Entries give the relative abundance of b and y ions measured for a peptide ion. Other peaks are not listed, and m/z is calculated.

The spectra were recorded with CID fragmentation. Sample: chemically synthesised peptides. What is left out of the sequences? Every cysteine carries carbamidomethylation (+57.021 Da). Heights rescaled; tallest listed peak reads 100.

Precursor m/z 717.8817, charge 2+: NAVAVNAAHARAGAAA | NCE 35
(232.129) 1 y3;
(285.156) 31 b3;
(289.151) 1 y4;
(356.193) 29 b4;
(360.188) 3 y5;
(362.696) 1 y8(2+);
(398.215) 1 y9(2+);
(424.722) 1 b9(2+);
(433.733) 1 y10(2+);
(455.261) 8 b5;
(460.241) 1 b10(2+);
(490.755) 10 y11(2+);
(516.289) 32 y6;
(538.291) 16 b11(2+);
(540.289) 14 y12(2+);
(569.304) 3 b6;
(573.810) 13 b12(2+);
(575.807) 40 y13(2+);
(587.326) 57 y7;
(602.321) 25 b13(2+);
(625.342) 47 y14(2+);
(637.839) 87 b14(2+);
(640.341) 14 b7;
(660.860) 9 y15(2+);
(673.358) 73 b15(2+);
(711.378) 2 b8;
(724.385) 50 y8;
(795.422) 61 y9;
(848.437) 34 b9;
(866.459) 39 y10;
(919.474) 28 b10;
(980.502) 100 y11;
(1075.576) 12 b11;
(1079.570) 41 y12;
(1146.613) 1 b12;
(1150.608) 61 y13;
(1203.634) 1 b13;
(1249.676) 5 y14;
(1274.671) 1 b14;
(1320.713) 1 y15

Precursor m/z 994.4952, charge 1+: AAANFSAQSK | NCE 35
(328.162) 6 b4;
(362.203) 32 y3;
(433.241) 73 y4;
(475.230) 37 b5;
(520.273) 100 y5;
(562.262) 29 b6;
(633.299) 37 b7;
(667.341) 88 y6;
(761.358) 64 b8;
(781.384) 90 y7;
(848.390) 53 b9;
(852.421) 100 y8;
(923.458) 11 y9

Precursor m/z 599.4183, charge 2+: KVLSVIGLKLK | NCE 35
(228.171) 7 b2;
(260.197) 13 y2;
(264.181) 1 b5(2+);
(336.244) 1 y6(2+);
(341.255) 11 b3;
(349.234) 1 b7(2+);
(388.292) 9 y3;
(405.776) 1 b8(2+);
(428.287) 5 b4;
(429.295) 5 y8(2+);
(485.837) 21 y9(2+);
(501.376) 9 y4;
(526.366) 28 b10(2+);
(527.355) 23 b5;
(535.371) 66 y10(2+);
(558.397) 46 y5;
(640.439) 19 b6;
(671.481) 56 y6;
(697.461) 6 b7;
(770.550) 21 y7;
(810.545) 23 b8;
(857.582) 57 y8;
(938.640) 21 b9;
(970.666) 100 y9;
(1051.724) 21 b10;
(1069.734) 98 y10

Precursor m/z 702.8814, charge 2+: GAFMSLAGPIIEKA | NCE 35
(218.150) 9 y2;
(276.134) 3 b3;
(347.193) 21 y3;
(364.221) 1 y7(2+);
(407.175) 1 b4;
(456.282) 3 y9(2+);
(460.277) 39 y4;
(494.207) 11 b5;
(565.318) 8 y11(2+);
(573.361) 4 y5;
(607.291) 46 b6;
(658.358) 52 b13(2+);
(670.413) 54 y6;
(674.371) 12 y13(2+);
(678.328) 52 b7;
(727.435) 100 y7;
(735.349) 12 b8;
(798.472) 80 y8;
(832.402) 2 b9;
(911.556) 42 y9;
(945.486) 49 b10;
(998.588) 1 y10;
(1058.570) 75 b11;
(1129.629) 2 y11;
(1187.613) 43 b12;
(1276.697) 1 y12

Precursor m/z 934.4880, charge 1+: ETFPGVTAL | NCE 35
(304.187) 1 y3;
(378.166) 1 b3;
(403.255) 1 y4;
(460.277) 1 y5;
(475.219) 1 b4;
(532.240) 2 b5;
(557.329) 100 y6;
(631.309) 22 b6;
(704.398) 29 y7;
(732.356) 13 b7;
(803.393) 26 b8;
(805.445) 1 y8

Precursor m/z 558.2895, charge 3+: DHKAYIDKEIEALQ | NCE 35
(191.098) 1 b3(2+);
(226.616) 1 b4(2+);
(253.093) 2 b2;
(260.160) 5 y2;
(308.148) 1 b5(2+);
(331.198) 2 y3;
(364.690) 1 b6(2+);
(381.188) 1 b3;
(415.735) 1 y7(2+);
(422.203) 1 b7(2+);
(452.225) 1 b4;
(460.240) 4 y4;
(486.251) 2 b8(2+);
(550.772) 1 b9(2+);
(573.324) 1 y5;
(607.314) 9 b10(2+);
(611.322) 1 y10(2+);
(615.289) 4 b5;
(646.840) 1 y11(2+);
(671.836) 11 b11(2+);
(702.367) 1 y6;
(707.354) 32 b12(2+);
(710.888) 1 y12(2+);
(728.373) 5 b6;
(763.896) 100 b13(2+);
(830.462) 1 y7;
(843.400) 4 b7;
(945.489) 1 y8;
(971.495) 1 b8;
(1058.573) 1 y9;
(1100.537) 1 b9;
(1213.621) 1 b10;
(1221.636) 1 y10;
(1292.673) 1 y11;
(1342.664) 1 b11;
(1413.701) 1 b12

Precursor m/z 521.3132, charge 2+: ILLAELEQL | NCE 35
(227.175) 23 b2;
(260.160) 31 y2;
(340.259) 17 b3;
(389.203) 47 y3;
(411.297) 29 b4;
(502.287) 87 y4;
(540.339) 100 b5;
(631.330) 26 y5;
(653.423) 52 b6;
(702.367) 16 y6;
(782.466) 43 b7;
(815.451) 22 y7;
(910.524) 91 b8;
(928.535) 7 y8

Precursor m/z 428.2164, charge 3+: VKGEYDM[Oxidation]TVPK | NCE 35
(122.586) 1 y2(2+);
(143.100) 1 b3(2+);
(147.113) 6 y1;
(172.121) 1 y3(2+);
(207.621) 1 b4(2+);
(222.644) 1 y4(2+);
(228.171) 21 b2;
(244.166) 100 y2;
(285.192) 1 b3;
(289.153) 2 b5(2+);
(296.162) 15 y5(2+);
(343.234) 16 y3;
(346.666) 35 b6(2+);
(353.676) 11 y6(2+);
(414.235) 9 b4;
(420.184) 26 b7(2+);
(435.207) 7 y7(2+);
(444.282) 37 y4;
(470.708) 7 b8(2+);
(520.242) 31 b9(2+);
(528.239) 25 y9(2+);
(568.768) 3 b10(2+);
(577.298) 10 b5;
(591.317) 13 y5;
(592.287) 27 y10(2+);
(692.325) 13 b6;
(706.344) 4 y6;
(839.360) 2 b7;
(869.407) 2 y7;
(940.408) 3 b8;
(1039.476) 1 b9;
(1055.471) 1 y9